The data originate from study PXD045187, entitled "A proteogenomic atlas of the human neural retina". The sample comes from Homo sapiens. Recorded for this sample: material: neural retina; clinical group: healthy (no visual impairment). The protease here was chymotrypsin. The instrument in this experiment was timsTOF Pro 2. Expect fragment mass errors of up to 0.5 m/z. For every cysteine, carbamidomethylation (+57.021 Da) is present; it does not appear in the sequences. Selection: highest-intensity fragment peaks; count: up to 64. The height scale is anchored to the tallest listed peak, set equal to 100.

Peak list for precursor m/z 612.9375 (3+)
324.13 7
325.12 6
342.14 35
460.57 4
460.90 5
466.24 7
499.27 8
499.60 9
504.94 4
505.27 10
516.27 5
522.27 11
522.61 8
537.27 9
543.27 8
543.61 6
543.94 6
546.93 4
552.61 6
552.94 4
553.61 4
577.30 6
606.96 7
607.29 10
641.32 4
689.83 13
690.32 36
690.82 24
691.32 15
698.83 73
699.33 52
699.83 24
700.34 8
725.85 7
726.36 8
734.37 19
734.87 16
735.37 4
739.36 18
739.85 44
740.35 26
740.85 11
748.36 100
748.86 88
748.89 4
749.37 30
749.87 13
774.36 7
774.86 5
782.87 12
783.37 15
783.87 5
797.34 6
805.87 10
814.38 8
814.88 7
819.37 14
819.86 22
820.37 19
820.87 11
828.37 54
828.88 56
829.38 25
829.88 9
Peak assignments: 342.14 y2 +CY; 797.34 y13++; 577.30 b9++; 641.32 b11++ +AG; 698.83 b12++ +D; 748.36 b13++ +V; 828.37 b14++ +C; 324.13 y2-H2O; 689.83 b12-H2O++; 739.36 b13-H2O++; 819.37 b14-H2O++; 607.29 p-H2O+++
First choice: QDLKDHMREAGDVCY
Assignment confidence: 99%
Modifications: only the fixed ones
Elemental formula: C75H117N23O27S2
Theoretical neutral mass: 1835.7931 Da
Precursor mass error: -1.3 ppm
Share of listed intensity explained: 31%
Bonds covered: 6 of 14